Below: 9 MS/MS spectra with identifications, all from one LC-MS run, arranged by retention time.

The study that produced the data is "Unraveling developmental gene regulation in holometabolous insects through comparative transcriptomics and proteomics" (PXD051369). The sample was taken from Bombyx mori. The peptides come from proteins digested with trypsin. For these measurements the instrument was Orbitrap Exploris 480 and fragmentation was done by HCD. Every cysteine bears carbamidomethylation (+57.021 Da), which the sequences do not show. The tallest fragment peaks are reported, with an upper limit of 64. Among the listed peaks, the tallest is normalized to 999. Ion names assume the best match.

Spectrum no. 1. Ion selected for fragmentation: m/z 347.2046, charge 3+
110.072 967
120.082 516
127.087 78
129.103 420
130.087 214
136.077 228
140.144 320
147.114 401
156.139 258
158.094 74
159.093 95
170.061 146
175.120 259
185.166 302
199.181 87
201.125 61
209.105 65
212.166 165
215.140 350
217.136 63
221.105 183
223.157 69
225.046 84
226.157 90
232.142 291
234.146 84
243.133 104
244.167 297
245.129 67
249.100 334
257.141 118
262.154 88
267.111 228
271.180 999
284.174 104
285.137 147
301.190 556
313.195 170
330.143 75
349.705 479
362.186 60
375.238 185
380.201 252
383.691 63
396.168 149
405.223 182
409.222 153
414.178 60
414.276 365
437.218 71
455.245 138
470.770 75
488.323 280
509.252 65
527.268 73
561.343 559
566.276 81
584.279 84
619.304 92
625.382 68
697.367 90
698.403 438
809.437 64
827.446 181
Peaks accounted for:
| m/z | ion |
|---|---|
| 110.072 | imm(H) |
| 120.082 | imm(F) |
| 129.103 | y1-H2O |
| 130.087 | y1-NH3 |
| 147.114 | y1 |
| 185.166 | a2 |
| 226.157 | y2-H2O |
| 244.167 | y2 |
| 249.100 | internal EH-H2O |
| 257.141 | internal HF-CO |
| 267.111 | internal EH |
| 285.137 | internal HF |
| 301.190 | y3 |
| 349.705 | y6^2 |
| 396.168 | internal EHF-H2O |
| 405.223 | y7-H2O^2 |
| 414.178 | internal EHF |
| 414.276 | y4 |
| 455.245 | internal HFLG |
| 470.770 | y8^2 |
| 527.268 | internal LEHF |
| 561.343 | y5 |
| 698.403 | y6 |
| 809.437 | y7-H2O |
| 827.446 | y7 |
Best match: VLEHFLGPK
Posterior probability: 99%
Other possibilities: none
Formula: C50H78N12O12 | Calculated mass: 1038.5862 Da | Order not fixed by the main ion series: none

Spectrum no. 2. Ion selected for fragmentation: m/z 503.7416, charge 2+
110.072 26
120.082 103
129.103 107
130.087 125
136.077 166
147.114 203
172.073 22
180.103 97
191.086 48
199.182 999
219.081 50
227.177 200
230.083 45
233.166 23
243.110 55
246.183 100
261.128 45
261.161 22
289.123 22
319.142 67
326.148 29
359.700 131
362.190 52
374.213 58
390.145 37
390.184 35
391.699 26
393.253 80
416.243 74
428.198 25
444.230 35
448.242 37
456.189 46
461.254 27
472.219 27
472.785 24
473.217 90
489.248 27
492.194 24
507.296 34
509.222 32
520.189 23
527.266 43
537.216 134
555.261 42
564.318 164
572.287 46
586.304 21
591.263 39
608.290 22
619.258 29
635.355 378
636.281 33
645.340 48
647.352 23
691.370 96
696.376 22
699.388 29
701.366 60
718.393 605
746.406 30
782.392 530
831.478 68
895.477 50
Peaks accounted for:
| m/z | ion |
|---|---|
| 129.103 | y1-H2O |
| 130.087 | y1-NH3 |
| 136.077 | imm(Y) |
| 147.114 | y1 |
| 246.183 | y2 |
| 696.376 | y5 |
Best match: YM[Oxidation]YWTVK
Posterior probability: 90%
Other possibilities: none
Formula: C49H67N9O12S | Calculated mass: 1005.4630 Da | Order not fixed by the main ion series: Y1-M2, Y3-T5

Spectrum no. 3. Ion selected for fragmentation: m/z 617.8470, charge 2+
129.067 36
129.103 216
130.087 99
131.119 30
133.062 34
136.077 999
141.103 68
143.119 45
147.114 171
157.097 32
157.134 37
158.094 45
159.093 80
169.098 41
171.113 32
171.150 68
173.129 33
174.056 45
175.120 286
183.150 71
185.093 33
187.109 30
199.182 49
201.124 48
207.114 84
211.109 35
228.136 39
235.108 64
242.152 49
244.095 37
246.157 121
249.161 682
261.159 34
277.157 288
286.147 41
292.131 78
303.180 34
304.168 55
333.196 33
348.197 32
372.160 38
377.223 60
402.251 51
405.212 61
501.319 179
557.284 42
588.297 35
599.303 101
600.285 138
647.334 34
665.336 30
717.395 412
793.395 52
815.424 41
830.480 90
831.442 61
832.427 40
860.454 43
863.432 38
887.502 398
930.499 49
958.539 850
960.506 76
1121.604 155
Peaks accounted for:
| m/z | ion |
|---|---|
| 129.067 | internal AG |
| 136.077 | imm(Y) |
| 143.119 | internal GI-CO |
| 158.094 | y1-NH3 |
| 171.113 | internal GI |
| 175.120 | y1 |
| 207.114 | internal YA-CO |
| 228.136 | internal VQ |
| 235.108 | internal YA |
| 242.152 | internal AGI |
| 249.161 | a2 |
| 277.157 | b2 |
| 292.131 | internal YAG |
| 303.180 | y2 |
| 348.197 | b3 |
| 402.251 | y3 |
| 501.319 | y4 |
| 717.395 | y6 |
| 830.480 | y7 |
| 887.502 | y8 |
| 958.539 | y9 |
| 1121.604 | y10 |
Best match: IYAGITDVVQR
Posterior probability: 99%
Other possibilities: none
Formula: C55H91N15O17 | Calculated mass: 1233.6717 Da | Order not fixed by the main ion series: T6-D7

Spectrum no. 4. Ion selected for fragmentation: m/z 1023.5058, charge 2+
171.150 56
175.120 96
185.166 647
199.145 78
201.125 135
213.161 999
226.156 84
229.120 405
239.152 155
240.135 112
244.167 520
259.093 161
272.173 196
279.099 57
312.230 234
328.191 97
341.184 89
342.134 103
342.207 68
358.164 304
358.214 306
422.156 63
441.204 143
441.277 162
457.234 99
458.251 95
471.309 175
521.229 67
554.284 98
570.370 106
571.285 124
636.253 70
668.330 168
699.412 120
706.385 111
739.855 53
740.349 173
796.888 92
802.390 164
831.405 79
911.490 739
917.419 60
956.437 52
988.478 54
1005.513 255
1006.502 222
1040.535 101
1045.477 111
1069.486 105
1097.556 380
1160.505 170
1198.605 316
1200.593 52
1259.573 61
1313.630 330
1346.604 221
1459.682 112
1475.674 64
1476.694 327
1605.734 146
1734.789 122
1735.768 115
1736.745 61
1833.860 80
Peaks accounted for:
| m/z | ion |
|---|---|
| 171.150 | internal VV-CO |
| 185.166 | a2 |
| 199.145 | internal VV |
| 201.125 | internal VE-CO |
| 213.161 | b2 |
| 226.156 | y2-H2O |
| 229.120 | internal VE |
| 244.167 | y2 |
| 259.093 | internal EE |
| 279.099 | internal YD |
| 312.230 | b3 |
| 328.191 | internal VVE |
| 341.184 | y3-NH3 |
| 342.134 | internal EPD |
| 342.207 | internal EVL |
| 358.164 | internal VEE |
| 358.214 | y3 |
| 422.156 | internal EEY |
| 441.204 | internal PDEV |
| 441.277 | b4 |
| 457.234 | internal VVEE |
| 521.229 | internal VEEY |
| 554.284 | internal PDEVL |
| 570.370 | y5 |
| 668.330 | internal PDEVLN |
| 699.412 | y6 |
| 911.490 | y8 |
| 917.419 | y16^2 |
| 988.478 | b9-H2O |
| 1040.535 | y9 |
| 1097.556 | y10 |
| 1198.605 | y11 |
| 1313.630 | y12 |
| 1459.682 | y13-NH3 |
| 1476.694 | y13 |
| 1605.734 | y14 |
| 1734.789 | y15 |
| 1833.860 | y16 |
Best match: IVVEEYDTGEPDEVLNPK
Posterior probability: 99%
Other possibilities: none
Formula: C90H140N20O34 | Calculated mass: 2044.9841 Da | Order not fixed by the main ion series: I1-V2, P11-D12, V14-L15, P17-K18

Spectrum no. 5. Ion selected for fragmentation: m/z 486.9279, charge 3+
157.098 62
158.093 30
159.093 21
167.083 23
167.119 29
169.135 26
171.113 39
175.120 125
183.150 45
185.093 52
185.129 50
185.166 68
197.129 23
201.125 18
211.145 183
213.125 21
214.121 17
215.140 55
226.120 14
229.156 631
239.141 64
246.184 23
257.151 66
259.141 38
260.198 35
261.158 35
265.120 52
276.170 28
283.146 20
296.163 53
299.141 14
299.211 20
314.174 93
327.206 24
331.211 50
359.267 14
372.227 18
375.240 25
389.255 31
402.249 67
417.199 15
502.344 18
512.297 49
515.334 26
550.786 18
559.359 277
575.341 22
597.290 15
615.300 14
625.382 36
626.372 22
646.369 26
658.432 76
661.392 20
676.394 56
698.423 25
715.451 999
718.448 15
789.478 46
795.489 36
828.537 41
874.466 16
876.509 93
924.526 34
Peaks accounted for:
| m/z | ion |
|---|---|
| 158.093 | y1-NH3 |
| 175.120 | y1 |
| 265.120 | a2 |
| 375.240 | y3 |
| 512.297 | y4 |
| 625.382 | y5 |
| 795.489 | y7 |
| 924.526 | y8 |
Best match: YEELEGIIHSIR
Posterior probability: 90%
Other possibilities: none
Formula: C65H103N17O21 | Calculated mass: 1457.7514 Da | Order not fixed by the main ion series: Y1-L4, G6-I7, S10-I11

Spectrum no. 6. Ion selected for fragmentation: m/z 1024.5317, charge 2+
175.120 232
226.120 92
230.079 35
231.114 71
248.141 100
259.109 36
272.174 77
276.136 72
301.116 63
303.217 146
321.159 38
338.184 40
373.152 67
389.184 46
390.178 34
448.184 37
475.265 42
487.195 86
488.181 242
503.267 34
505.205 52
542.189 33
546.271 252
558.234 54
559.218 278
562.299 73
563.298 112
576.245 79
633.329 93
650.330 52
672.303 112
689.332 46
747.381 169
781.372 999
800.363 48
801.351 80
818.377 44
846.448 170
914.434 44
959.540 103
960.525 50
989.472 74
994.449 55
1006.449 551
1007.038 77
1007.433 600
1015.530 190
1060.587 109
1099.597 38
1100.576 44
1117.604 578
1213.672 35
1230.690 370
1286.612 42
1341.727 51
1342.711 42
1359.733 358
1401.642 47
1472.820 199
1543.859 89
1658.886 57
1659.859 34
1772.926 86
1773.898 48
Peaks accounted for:
| m/z | ion |
|---|---|
| 230.079 | internal ND |
| 248.141 | a2 |
| 259.109 | b2-NH3 |
| 276.136 | b2 |
| 301.116 | internal NDA |
| 303.217 | y2 |
| 373.152 | b3-NH3 |
| 390.178 | b3 |
| 448.184 | internal FNDA |
| 475.265 | y4 |
| 487.195 | b4-H2O |
| 488.181 | b4-NH3 |
| 505.205 | b4 |
| 558.234 | b5-H2O |
| 559.218 | b5-NH3 |
| 562.299 | y5 |
| 576.245 | b5 |
| 672.303 | b6-NH3 |
| 689.332 | b6 |
| 747.381 | y7 |
| 800.363 | b7-H2O |
| 801.351 | b7-NH3 |
| 818.377 | b7 |
| 846.448 | y8 |
| 914.434 | b8-NH3 |
| 959.540 | y9 |
| 1015.530 | precursor-H2O^2 |
| 1060.587 | y10 |
| 1099.597 | y11-H2O |
| 1100.576 | y11-NH3 |
| 1117.604 | y11 |
| 1213.672 | y12-NH3 |
| 1230.690 | y12 |
| 1341.727 | y13-H2O |
| 1342.711 | y13-NH3 |
| 1359.733 | y13 |
| 1472.820 | y14 |
| 1543.859 | y15 |
| 1658.886 | y16 |
| 1772.926 | y17 |
Best match: QFNDALELGTIVNASGDRK
Posterior probability: 99%
Other possibilities: none
Formula: C87H142N26O31 | Calculated mass: 2047.0334 Da | Order not fixed by the main ion series: Q1-F2, N13-A14, G16-D17, R18-K19

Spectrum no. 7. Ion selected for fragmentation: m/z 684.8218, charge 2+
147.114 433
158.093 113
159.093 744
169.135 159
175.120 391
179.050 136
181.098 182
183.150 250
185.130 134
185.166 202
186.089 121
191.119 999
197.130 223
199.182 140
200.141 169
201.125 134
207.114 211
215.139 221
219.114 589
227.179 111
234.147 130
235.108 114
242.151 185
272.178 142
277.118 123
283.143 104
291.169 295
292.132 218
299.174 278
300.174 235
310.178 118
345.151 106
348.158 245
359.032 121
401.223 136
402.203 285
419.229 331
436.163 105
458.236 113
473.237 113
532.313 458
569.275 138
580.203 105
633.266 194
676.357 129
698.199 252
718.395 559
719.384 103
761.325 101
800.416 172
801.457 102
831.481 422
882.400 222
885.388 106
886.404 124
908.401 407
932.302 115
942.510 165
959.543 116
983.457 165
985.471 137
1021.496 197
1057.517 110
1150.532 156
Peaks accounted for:
| m/z | ion |
|---|---|
| 147.114 | y1 |
| 191.119 | a2 |
| 219.114 | b2 |
| 310.178 | y2 |
| 348.158 | b3 |
| 473.237 | y3 |
| 633.266 | y4 |
| 761.325 | y5 |
| 908.401 | y6 |
| 1021.496 | y7 |
| 1150.532 | y8 |
Best match: AFEIFQCYYK
Posterior probability: 99%
Other possibilities: none
Formula: C66H89N13O17S | Calculated mass: 1367.6220 Da | Order not fixed by the main ion series: A1-F2
Probably mixed in: M[Oxidation]NCM[Oxidation]EYAYQLWLQGSK (3+), giving y2 234.147, y3 291.169, y4 419.229, y5 532.313, b5 698.199, y6 718.395, y7 831.481, b7 932.302, y8 959.543

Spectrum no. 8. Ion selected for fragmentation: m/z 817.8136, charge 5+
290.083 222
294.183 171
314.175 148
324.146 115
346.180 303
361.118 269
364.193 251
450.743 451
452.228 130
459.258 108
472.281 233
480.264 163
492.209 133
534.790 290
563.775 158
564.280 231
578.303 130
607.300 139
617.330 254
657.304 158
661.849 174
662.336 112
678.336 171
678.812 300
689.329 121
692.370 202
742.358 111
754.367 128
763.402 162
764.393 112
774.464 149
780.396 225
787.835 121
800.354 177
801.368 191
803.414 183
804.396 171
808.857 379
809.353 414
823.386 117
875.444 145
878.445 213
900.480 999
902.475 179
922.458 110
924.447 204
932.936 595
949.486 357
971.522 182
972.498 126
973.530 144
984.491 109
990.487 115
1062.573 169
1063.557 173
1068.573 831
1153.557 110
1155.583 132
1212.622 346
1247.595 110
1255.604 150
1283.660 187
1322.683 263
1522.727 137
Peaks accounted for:
| m/z | ion |
|---|---|
| 290.083 | internal CE |
| 294.183 | y2 |
| 324.146 | internal HW |
| 346.180 | b3-H2O |
| 361.118 | internal CEA |
| 364.193 | b3 |
| 450.743 | y7^2 |
| 452.228 | y13^3 |
| 459.258 | b4-H2O |
| 480.264 | y3 |
| 534.790 | y9^2 |
| 578.303 | y10^2 |
| 607.300 | internal PSVHW |
| 617.330 | y4 |
| 657.304 | internal PSYAHT |
| 742.358 | y14^2 |
| 754.367 | internal PSVHWF |
| 763.402 | b7 |
| 803.414 | y6 |
| 900.480 | y7 |
| 922.458 | y26^3 |
| 971.522 | y8 |
| 973.530 | b9 |
| 984.491 | b19-H2O^2 |
| 1068.573 | y9 |
| 1155.583 | y10 |
| 1212.622 | y11 |
| 1283.660 | y12 |
Best match: YLSITQGPLPSYAHTPGTTIELTCEAAGSPAPSVHWFK
Posterior probability: 90%
Other possibilities: none
Formula: C186H278N46O56S | Calculated mass: 4084.0041 Da | Order not fixed by the main ion series: Y1-S3, I4-G7, P8-L9, P10-Y12, A13-C24, S33-V34, F37-K38

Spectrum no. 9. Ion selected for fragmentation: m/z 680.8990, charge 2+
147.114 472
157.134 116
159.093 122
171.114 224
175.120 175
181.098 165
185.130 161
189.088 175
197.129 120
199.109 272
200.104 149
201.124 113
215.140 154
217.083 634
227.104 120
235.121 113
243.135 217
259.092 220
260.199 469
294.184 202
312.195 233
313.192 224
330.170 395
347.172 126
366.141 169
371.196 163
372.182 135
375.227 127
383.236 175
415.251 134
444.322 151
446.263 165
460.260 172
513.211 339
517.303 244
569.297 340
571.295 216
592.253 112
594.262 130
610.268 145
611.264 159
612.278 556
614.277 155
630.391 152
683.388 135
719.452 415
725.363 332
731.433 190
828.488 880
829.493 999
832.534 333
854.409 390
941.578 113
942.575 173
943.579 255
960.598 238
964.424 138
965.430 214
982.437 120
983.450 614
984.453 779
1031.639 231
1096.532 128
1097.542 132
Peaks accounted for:
| m/z | ion |
|---|---|
| 147.114 | y1 |
| 189.088 | a2 |
| 217.083 | b2 |
| 260.199 | y2 |
| 313.192 | internal LAQ |
| 330.170 | b3 |
| 347.172 | internal FQA |
| 444.322 | y4 |
| 460.260 | internal AQIF |
| 719.452 | y6 |
| 832.534 | y7 |
| 943.579 | y8-NH3 |
| 960.598 | y8 |
| 1031.639 | y9 |
Best match: TDLAQIFQALLK
Posterior probability: 99%
Other possibilities: none
Formula: C63H105N15O18 | Calculated mass: 1359.7762 Da | Order not fixed by the main ion series: T1-D2, F7-Q8, A9-L10